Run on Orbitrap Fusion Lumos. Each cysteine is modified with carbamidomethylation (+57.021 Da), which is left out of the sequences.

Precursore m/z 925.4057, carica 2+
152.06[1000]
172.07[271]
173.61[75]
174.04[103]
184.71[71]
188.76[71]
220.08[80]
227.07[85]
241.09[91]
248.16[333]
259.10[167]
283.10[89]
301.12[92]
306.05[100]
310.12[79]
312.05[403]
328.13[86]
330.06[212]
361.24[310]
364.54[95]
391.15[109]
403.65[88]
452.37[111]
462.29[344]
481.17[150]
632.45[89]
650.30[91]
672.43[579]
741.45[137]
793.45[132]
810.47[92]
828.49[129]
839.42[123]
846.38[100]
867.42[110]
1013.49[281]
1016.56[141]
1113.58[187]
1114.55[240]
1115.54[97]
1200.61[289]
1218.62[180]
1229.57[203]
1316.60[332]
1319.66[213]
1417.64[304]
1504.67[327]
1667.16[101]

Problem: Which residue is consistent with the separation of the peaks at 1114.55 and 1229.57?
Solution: Measured gap 115.02 versus residue mass 115.03: a match to aspartate (D).

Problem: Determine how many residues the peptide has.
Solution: Residues: 18.

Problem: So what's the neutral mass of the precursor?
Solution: The m/z less the proton mass (1.00728), all multiplied by 2, is 1848.797 Da.

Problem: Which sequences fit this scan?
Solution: GNSSSTSDTSSS(ph)PLTLTK
Confidence: firm, 98%

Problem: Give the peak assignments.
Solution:
b2	172.07
b3-H2O	241.09
y2	248.16
b3	259.10
b4-H2O	328.13
y3	361.24
int(STSD)	391.15
y4	462.29
y6	672.43
y7-H3PO4	741.45
y8-H3PO4	828.49
y7	839.42
y9	1013.49
y10-H3PO4	1016.56
y10	1114.55
y10 isotope	1115.54
y12-H3PO4	1218.62
y11	1229.57
y12	1316.60
y13-H3PO4	1319.66
y13	1417.64
y14	1504.67

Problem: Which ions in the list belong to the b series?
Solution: b2 and b3.

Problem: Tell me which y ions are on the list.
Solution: y2, y3, y4, y6, y7, y9, y10, y11, y12, y13 and y14.